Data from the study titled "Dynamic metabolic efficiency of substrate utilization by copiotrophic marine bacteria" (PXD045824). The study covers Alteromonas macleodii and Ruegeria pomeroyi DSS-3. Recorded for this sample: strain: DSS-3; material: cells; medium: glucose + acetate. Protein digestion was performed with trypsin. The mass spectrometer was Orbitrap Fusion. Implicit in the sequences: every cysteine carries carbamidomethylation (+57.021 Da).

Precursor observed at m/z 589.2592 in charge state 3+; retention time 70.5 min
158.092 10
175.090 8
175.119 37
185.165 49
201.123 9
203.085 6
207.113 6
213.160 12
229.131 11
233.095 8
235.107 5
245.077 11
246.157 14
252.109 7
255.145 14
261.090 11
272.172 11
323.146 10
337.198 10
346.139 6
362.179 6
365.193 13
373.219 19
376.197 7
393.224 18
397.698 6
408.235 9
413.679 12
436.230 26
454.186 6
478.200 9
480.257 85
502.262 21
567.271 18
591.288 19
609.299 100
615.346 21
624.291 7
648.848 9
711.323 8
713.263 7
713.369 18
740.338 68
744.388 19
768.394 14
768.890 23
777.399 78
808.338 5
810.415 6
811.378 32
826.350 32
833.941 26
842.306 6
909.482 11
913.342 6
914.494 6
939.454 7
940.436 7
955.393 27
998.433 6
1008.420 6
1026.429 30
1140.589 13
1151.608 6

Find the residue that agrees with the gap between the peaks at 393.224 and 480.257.
A residue mass of 87.032, that of serine (S), matches the observed gap of 87.033.

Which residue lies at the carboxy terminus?
Arginine (R).

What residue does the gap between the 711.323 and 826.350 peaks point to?
Spacing 115.027 -> aspartate (D), residue mass 115.027.

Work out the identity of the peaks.
| m/z | ion |
|---|---|
| 175.119 | y1+ +R |
| 246.157 | y2+ +A |
| 393.224 | y3+ +F |
| 480.257 | y4+ +S |
| 609.299 | y5+ +E |
| 740.338 | y6+ +M |
| 811.378 | y7+ +A |
| 365.193 | b4+ |
| 436.230 | b5+ +A |
| 567.271 | b6+ +M |
| 624.291 | b7+ +G |
| 711.323 | b8+ +S |
| 826.350 | b9+ +D |
| 413.679 | b9++ |
| 955.393 | b10+ +E |
| 478.200 | b10++ |
| 1026.429 | b11+ +A |
| 158.092 | y1-NH3+ |
| 229.131 | y2-NH3+ |
| 376.197 | y3-NH3+ |
| 591.288 | y5-H2O+ |
| 808.338 | b9-H2O+ |
| 1008.420 | b11-H2O+ |
| 337.198 | a4+ |
| 408.235 | a5+ |
| 998.433 | a11+ |
| 175.090 | internal-AM-CO |
| 203.085 | internal-AM |
| 207.113 | internal-SF-CO |
| 233.095 | internal-ME-CO |
| 235.107 | internal-SF |
| 245.077 | internal-DE |
| 252.109 | internal-GGH |
| 261.090 | internal-ME |
| 323.146 | internal-GGHA |

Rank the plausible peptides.
LGGHAMGSDEAMESFAR
Reliability: 99%

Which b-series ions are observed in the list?
b4, b5, b6, b7, b8, b9, b10 and b11.

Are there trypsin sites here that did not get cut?
Missed sites: 0.

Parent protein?
Acetylglutamate kinase (argB, Q5LW17, Ruegeria pomeroyi), residues 36 to 52.

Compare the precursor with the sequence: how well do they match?
The m/z calculates to 589.2593, so the error is -0.1 ppm.